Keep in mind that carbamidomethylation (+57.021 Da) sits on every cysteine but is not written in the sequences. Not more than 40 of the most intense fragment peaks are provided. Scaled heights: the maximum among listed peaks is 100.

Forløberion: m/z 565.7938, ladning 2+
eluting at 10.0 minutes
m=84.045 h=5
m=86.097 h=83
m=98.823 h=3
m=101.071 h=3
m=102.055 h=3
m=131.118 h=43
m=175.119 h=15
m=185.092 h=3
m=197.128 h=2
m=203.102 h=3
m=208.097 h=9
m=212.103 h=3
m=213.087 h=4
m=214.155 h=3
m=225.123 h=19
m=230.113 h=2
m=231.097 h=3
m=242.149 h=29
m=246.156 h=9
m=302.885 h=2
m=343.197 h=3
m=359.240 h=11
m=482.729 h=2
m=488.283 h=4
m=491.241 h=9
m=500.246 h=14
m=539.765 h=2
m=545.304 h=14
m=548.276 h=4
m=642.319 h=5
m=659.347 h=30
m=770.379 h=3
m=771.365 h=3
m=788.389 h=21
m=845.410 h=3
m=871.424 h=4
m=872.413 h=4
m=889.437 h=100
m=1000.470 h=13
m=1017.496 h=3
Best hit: LQTENGELAR
Probability correct: 99%
Alternatives: none close
Precursor error: +0.3 ppm | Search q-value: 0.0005 | Measured neutral mass: 1129.573 Da
Fragment annotation:
imm. E-H2O: 84.045
imm. L/I: 86.097
imm. Q: 101.071
imm. E: 102.055
y1: 175.119
int. TE-CO: 203.102
int. QT-H2O: 212.103
int. TE-H2O: 213.087
a2: 214.155
b2-NH3: 225.123
int. QT: 230.113
int. TE: 231.097
b2: 242.149
y2: 246.156
b3: 343.197
y3: 359.240
y4: 488.283
y9-H2O^2+: 500.246
y5: 545.304
y6-NH3: 642.319
y6: 659.347
y7-H2O: 770.379
y7-NH3: 771.365
y7: 788.389
y8-H2O: 871.424
y8-NH3: 872.413
y8: 889.437
y9-NH3: 1000.470
y9: 1017.496

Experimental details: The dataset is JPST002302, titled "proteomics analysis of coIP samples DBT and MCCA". The biological source of the sample is Mus musculus. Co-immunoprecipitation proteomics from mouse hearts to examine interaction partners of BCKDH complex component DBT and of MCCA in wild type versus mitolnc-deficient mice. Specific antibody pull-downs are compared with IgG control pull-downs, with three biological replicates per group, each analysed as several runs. Experimental condition: treatment: IgG control pull-down. Digestion enzyme: trypsin. Fragmentation by HCD; spectra measured on Q Exactive.